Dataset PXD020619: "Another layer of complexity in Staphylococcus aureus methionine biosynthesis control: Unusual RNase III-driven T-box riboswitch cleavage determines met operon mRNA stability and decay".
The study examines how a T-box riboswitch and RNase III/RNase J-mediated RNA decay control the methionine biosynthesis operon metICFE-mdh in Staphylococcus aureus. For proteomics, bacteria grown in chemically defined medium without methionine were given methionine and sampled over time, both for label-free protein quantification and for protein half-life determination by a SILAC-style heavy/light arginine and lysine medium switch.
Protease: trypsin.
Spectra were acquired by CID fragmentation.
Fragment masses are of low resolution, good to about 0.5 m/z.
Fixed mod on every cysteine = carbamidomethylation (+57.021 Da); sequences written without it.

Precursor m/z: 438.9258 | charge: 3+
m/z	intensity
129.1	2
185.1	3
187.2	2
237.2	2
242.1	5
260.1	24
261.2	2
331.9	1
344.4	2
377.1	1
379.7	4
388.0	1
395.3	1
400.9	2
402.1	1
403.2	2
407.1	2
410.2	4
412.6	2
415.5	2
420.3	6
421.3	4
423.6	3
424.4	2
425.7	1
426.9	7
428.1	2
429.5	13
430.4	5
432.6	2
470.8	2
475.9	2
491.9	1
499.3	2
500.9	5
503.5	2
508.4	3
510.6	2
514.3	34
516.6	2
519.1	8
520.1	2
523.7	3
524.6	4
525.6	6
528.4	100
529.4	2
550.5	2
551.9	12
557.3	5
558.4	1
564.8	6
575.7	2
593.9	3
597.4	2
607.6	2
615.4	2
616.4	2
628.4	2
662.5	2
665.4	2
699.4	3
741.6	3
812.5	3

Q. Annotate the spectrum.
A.
y2 260.1
y4 503.5
y7²⁺ 379.7
y9²⁺ 500.9
y10²⁺ 564.8
b5 557.3
b6 628.4
b7 699.4
b8 812.5
b10²⁺ 528.4
y2-H2O 242.1
b4-H2O 410.2
b10-H2O²⁺ 519.1
b5 isotope 558.4

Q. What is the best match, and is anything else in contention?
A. GEKLEAAIKDLK, probability 0.99

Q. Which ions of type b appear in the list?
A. b5, b6, b7, b8 and b10.

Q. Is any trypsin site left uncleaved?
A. Missed cleavages: 2; C-terminal to K3 and K9.

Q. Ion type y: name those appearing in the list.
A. y2, y4, y7, y9 and y10.